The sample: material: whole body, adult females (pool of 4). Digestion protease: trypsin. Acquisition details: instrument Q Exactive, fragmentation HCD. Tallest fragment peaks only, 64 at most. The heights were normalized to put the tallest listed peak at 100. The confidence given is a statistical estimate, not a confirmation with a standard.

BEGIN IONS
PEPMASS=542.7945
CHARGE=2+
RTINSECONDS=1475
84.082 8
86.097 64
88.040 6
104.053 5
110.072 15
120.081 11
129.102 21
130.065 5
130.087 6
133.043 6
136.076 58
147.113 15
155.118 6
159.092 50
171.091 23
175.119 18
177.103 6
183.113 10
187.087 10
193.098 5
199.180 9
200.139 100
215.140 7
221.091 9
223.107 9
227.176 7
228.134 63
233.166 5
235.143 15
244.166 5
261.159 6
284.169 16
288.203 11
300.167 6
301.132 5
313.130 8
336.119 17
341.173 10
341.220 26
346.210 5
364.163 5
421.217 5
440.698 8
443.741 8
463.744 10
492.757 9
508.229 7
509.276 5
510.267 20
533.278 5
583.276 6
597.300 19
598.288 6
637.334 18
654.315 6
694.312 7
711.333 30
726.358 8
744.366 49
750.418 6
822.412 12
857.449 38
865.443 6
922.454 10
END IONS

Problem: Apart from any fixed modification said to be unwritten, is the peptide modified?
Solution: No modifications to list.

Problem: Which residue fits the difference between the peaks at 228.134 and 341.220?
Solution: Observed difference: 113.086. Matching residue: leucine or isoleucine (L/I). Residue mass: 113.084.

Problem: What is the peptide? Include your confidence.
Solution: NLIFSPEHK
Estimated confidence: very strong, 99%

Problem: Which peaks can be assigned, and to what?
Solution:
  84.082 K-NH3 immonium
  86.097 L/I immonium
  110.072 H immonium
  120.081 F immonium
  129.102 y(1)-H2O
  130.087 y(1)-NH3
  147.113 y(1)
  199.180 internal LI-CO
  200.139 a(2)
  227.176 internal LI
  228.134 b(2)
  233.166 internal IF-CO
  261.159 internal IF
  284.169 y(2)
  341.220 b(3)
  364.163 internal PEH
  510.267 y(4)
  597.300 y(5)
  726.358 y(6)-H2O
  744.366 y(6)
  857.449 y(7)
Likely also present: YGDLGAYGAAK [z=2] - b(2) 221.091, b(3) 336.119, y(4) 346.210, y(7) 637.334, y(8) 750.418, y(9) 865.443